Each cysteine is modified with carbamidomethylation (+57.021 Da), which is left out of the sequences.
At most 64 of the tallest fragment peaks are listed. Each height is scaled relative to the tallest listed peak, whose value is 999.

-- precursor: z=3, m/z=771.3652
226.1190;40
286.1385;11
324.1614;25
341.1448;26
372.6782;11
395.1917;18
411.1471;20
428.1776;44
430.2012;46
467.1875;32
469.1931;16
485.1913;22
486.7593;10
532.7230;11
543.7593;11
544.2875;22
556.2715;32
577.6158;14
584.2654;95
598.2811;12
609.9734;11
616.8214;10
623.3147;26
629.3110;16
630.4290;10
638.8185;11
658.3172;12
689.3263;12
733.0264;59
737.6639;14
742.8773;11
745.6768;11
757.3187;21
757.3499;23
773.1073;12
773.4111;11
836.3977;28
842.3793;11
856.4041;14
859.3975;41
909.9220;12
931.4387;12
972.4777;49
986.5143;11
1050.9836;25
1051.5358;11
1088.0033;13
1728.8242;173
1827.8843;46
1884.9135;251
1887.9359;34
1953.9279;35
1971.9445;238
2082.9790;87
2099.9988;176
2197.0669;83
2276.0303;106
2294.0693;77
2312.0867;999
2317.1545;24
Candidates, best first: {"DPQSGVGGMNHFLLPDSGDGRR": 0.99}
Mods: none; Formula: C96H150N32O33S; Theoretical neutral mass: 2311.0764 Da; Precursor mass error: -1.1 ppm; Explained intensity: 81%; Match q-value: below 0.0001; Species: Caulobacter vibrioides; Measured neutral mass: 2311.074 Da; Order not shown by the fragments: G8-H11, F12-L13, P15-D16, S17-R22
Ions assigned: 226.1190: internal PQ; 324.1614: y6++; 341.1448: b3; 372.6782: y7-H2O++; 411.1471: b4-NH3; 428.1776: b4; 430.2012: y8++; 467.1875: b5-H2O; 485.1913: b5; 556.2715: a6; 584.2654: b6; 616.8214: y11++; 629.3110: y6-H2O; 733.0264: y21+++; 836.3977: y15++; 842.3793: y8-NH3; 856.4041: y16-NH3++; 859.3975: y8; 972.4777: y9; 1728.8242: y16; 1827.8843: y17; 1884.9135: y18; 1953.9279: y19-H2O; 1971.9445: y19; 2082.9790: y20-NH3; 2099.9988: y20; 2197.0669: y21; 2312.0867: prec

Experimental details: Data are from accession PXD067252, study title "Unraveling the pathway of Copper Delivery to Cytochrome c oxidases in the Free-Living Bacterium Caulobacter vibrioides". The sample under study is from Caulobacter vibrioides NA1000. The digestion used trypsin. The instrument in this experiment was timsTOF Pro.